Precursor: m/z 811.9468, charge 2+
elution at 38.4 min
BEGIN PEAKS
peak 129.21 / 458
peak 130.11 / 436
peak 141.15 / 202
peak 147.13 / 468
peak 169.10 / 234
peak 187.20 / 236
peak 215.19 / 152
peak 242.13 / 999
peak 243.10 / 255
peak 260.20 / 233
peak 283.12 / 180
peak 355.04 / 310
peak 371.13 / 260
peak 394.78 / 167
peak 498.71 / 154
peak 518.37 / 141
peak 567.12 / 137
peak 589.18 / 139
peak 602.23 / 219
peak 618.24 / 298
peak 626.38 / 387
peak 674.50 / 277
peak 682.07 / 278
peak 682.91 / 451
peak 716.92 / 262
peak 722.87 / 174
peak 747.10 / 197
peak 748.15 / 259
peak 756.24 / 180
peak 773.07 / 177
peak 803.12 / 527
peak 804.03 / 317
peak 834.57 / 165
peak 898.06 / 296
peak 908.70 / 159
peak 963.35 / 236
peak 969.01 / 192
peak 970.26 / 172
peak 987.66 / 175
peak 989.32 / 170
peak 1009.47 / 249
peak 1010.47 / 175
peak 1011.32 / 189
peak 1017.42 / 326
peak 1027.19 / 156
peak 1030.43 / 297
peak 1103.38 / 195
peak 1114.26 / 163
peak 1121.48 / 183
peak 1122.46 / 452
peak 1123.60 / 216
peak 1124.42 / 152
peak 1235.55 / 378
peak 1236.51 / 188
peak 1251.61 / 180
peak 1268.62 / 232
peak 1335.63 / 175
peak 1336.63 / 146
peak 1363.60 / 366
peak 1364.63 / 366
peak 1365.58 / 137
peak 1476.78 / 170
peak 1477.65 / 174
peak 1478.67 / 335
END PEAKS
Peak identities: y_1 +K 147.13 | y_2 +I 260.20 | y_5 +SNQ 589.18 | y_11 1268.62 | b_2 +IQ 242.13 | b_3 +I 355.04 | b_7 834.57 | b_8 +E 963.35 | b_10 +AS 1121.48 | b_11 +N 1235.55 | b_12 +Q 1363.60 | b_13 +I 1476.78 | y_1-H2O 129.21 | y_3-NH3 371.13 | y_11-NH3 1251.61 | b_9-NH3 1017.42 | b_10-H2O 1103.38 | p-H2O^2+ 803.12 | b_11 isotope 1236.51 | b_13 isotope 1477.65
Assignment: IQIPRPEEASNQIK, almost certain
Modified residues: none; Molecular formula: C70H119N21O23; Mass error: +0.2 ppm; Bonds covered: 9 of 13; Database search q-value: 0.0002; Residues whose order the peaks leave open: I1-Q2, P4-E7

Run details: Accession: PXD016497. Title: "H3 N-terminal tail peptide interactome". Species sampled: Xenopus laevis. Conditions of this sample: material: egg extract; extract: biotinylated H3.3 N-terminal tail peptide pull-down, streptavidin beads. Cleavage enzyme: trypsin. The mass spectrometer used was Orbitrap Fusion, with HCD as the fragmentation method. Fragment tolerance: 0.5 m/z.